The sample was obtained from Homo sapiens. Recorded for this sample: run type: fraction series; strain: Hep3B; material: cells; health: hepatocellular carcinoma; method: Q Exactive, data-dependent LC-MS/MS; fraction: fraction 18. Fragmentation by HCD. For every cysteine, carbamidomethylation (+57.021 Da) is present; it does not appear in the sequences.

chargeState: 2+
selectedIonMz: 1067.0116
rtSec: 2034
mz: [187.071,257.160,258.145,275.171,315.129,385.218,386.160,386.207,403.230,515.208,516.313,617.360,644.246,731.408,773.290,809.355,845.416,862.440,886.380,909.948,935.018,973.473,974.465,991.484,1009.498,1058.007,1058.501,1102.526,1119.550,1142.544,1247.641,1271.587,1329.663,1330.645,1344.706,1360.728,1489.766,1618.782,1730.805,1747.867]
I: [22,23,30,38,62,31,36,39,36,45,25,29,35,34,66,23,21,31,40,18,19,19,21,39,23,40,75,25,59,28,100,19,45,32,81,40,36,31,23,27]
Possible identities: {"DAQAEEEIKQEMNTLQQK": "99%"}
Calculated monoisotopic mass: 2132.0056 Da; Precursor error: +1.4 ppm; Backbone bonds with an ion: 16 of 17; Stretches of unproven order: Q17-K18
What each peak is:
m/z 187.07: b2
m/z 257.16: y2-H2O
m/z 258.15: y2-NH3
m/z 275.17: y2
m/z 315.13: b3
m/z 385.22: y3-H2O
m/z 386.16: b4
m/z 386.21: y3-NH3
m/z 403.23: y3
m/z 515.21: b5
m/z 516.31: y4
m/z 617.36: y5
m/z 644.25: b6
m/z 731.41: y6
m/z 773.29: b7
m/z 809.36: b14 2+
m/z 845.42: y7-NH3
m/z 862.44: y7
m/z 886.38: b8
m/z 909.95: y15 2+
m/z 973.47: y8-H2O
m/z 974.47: y8-NH3
m/z 991.48: y8
m/z 1009.50: y17 2+
m/z 1058.01: prec-H2O 2+
m/z 1058.50: prec-NH3 2+
m/z 1102.53: y9-NH3
m/z 1119.55: y9
m/z 1142.54: b10
m/z 1247.64: y10
m/z 1271.59: b11
m/z 1360.73: y11
m/z 1489.77: y12
m/z 1618.78: y13
m/z 1730.81: b15
m/z 1747.87: y14